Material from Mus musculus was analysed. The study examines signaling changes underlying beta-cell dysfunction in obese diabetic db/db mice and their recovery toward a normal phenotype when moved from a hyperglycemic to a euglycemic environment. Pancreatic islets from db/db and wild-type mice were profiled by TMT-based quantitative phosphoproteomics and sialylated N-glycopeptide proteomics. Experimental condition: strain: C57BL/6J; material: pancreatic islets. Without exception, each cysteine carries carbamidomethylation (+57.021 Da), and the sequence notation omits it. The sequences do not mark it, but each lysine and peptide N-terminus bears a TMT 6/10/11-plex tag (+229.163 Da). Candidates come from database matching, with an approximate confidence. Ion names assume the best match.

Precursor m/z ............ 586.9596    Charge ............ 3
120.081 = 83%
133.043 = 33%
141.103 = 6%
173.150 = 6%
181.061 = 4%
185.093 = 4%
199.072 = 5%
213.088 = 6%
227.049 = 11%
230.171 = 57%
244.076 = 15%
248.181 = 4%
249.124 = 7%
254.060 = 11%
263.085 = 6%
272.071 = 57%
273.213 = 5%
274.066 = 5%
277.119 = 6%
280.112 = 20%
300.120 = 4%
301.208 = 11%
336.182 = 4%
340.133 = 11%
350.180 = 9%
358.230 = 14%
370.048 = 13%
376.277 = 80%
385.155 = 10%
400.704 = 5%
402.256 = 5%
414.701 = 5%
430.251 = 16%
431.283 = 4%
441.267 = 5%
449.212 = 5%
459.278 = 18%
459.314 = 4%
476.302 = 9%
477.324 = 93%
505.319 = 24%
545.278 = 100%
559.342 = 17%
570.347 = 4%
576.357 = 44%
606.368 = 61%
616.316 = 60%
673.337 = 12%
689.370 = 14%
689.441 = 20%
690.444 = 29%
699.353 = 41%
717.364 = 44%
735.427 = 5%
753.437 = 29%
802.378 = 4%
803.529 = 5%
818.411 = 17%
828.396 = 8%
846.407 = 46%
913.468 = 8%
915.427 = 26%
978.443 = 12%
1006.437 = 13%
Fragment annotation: -
Plausible peptides: unknown